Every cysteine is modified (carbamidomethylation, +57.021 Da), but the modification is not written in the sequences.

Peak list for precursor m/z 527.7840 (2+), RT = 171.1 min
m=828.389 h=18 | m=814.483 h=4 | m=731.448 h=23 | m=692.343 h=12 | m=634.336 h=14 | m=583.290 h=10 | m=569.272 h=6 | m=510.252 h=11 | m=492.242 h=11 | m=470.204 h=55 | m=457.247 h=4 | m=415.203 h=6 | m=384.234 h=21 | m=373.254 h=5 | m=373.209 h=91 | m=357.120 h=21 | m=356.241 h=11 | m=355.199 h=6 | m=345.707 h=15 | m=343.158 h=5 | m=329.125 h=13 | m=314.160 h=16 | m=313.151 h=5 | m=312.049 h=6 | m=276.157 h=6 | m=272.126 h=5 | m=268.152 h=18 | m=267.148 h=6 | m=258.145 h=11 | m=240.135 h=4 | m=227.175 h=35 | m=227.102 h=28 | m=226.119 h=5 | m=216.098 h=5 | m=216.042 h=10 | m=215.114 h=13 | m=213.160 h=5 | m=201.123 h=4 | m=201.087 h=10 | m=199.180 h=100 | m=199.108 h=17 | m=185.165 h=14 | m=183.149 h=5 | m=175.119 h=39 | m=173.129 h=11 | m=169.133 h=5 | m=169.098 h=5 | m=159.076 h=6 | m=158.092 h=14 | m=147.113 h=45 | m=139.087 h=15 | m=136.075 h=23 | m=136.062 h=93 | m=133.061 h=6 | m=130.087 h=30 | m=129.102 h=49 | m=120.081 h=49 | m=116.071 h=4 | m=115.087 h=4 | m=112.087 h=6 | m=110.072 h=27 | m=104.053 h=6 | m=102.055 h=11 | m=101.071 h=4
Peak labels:
147.113: y1 +K
276.157: y2 +E
373.209: y3 +P
828.389: y6 +Y(+79.97)LV
227.175: b2 +LI
470.204: b3 +Y(+79.97)
583.290: b4 +L
129.102: y1-H2O
130.087: y1-NH3
258.145: y2-H2O
355.199: y3-H2O
199.180: a2
569.272: int IY(+79.97)LV
102.055: immonium E
136.075: immonium Y
216.042: immonium Y(ph)
Match: LIY(+79.97)LVPEK 0.99
Formula: C48H80N9O15P | Monoisotopic mass: 1053.5512 Da | Mass error: +2.2 ppm | Bonds covered: 6 of 7 | From protein: Intersectin-2 (ITSN2, Q9NZM3) | Location: 551-558 | Residues whose order the peaks leave open: none

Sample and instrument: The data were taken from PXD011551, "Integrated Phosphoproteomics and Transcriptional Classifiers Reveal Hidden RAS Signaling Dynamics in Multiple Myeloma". The origin of the sample is Homo sapiens. Sample conditions: health: multiple myeloma; strain: AMO-1; extract: phosphopeptide enrichment (Fe3+-IMAC). The proteins had been digested by trypsin. The instrument was Q Exactive Plus, and the fragmentation method was HCD.